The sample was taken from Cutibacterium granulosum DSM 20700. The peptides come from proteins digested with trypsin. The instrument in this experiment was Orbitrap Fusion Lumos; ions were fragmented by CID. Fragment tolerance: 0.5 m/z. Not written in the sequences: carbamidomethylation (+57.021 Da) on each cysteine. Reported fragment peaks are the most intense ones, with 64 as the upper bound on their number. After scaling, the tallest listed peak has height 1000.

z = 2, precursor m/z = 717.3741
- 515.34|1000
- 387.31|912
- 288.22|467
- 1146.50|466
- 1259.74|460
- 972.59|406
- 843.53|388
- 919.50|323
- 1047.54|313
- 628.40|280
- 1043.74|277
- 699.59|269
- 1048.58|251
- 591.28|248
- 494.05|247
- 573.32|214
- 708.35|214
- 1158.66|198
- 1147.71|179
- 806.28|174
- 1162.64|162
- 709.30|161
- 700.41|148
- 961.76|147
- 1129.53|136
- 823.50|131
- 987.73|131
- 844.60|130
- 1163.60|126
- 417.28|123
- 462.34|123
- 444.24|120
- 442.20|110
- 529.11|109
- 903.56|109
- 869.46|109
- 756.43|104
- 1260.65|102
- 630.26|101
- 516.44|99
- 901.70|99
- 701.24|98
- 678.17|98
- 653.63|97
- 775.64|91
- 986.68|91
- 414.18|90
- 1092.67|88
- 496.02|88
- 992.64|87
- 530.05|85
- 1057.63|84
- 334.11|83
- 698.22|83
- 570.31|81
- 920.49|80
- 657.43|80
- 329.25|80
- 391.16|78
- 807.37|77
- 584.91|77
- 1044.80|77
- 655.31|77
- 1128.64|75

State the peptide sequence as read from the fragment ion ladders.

Neutral mass 1432.734 Da (precursor m/z 717.3741, 2+).

The y series is read from the C-terminus and starts from water plus a proton (19.018):
y2 288.22: +269.20 = a gap, perhaps L/I + R
y3 387.31: +99.09 = V
y4 515.34: +128.03 = K/Q
y5 628.40: +113.06 = L/I
y7 843.53: +215.13 = a gap, perhaps K/Q + S, or N + T
y8 972.59: +129.06 = E
y9 1043.74: +71.15 = A
y10 1158.66: +114.92 = D
Going from the last y ion to the whole peptide (MH+): 275.08 = a gap, perhaps C(+57.02) + D, or F + K/Q, or K/Q + M(+15.99)

b-ion series, N-terminus onward, starting at 1.007 (a proton):
b? 391.16: +390.15 = unidentified residues
b? 462.34: +71.18 = A
b? 591.28: +128.94 = E
b? 806.28: +215.00 = a gap, perhaps K/Q + S, or N + T
b? 919.50: +113.22 = L/I
b? 1047.54: +128.04 = K/Q
b? 1146.50: +98.96 = V
b? 1259.74: +113.24 = L/I
Spacing between the final b ion and MH+ minus water: 155.99 = R

What the steps support is [275.08]DAE[215.00]L(K/Q)VLR; they leave the rest open. Leu and Ile weigh the same, so both are written L.

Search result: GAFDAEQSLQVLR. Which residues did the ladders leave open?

The gap of 275.08 is GAF, calculated 275.127.
The gap of 215.00 is QS, calculated 215.091.
Its calculated mass is 1432.731 Da, and the precursor gives 1432.734.

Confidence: 0.99
Explained peaks: y2 at 288.22; y3 at 387.31; b4 at 391.16; b5-H2O at 444.24; b5 at 462.34; y4 at 515.34; y4 iso1 at 516.44; b6-H2O at 573.32; b6 at 591.28; y5 at 628.40; y11^2 at 653.63; precursor-H2O^2 at 708.35; b8 at 806.28; b8 iso1 at 807.37; y7 at 843.53; y7 iso1 at 844.60; b9 at 919.50; b9 iso1 at 920.49; y8 at 972.59; y9 at 1043.74; y9 iso1 at 1044.80; b10 at 1047.54; b10 iso1 at 1048.58; b11-H2O at 1128.64; b11-NH3 at 1129.53; b11 at 1146.50; y10 at 1158.66; b12 at 1259.74; b12 iso1 at 1260.65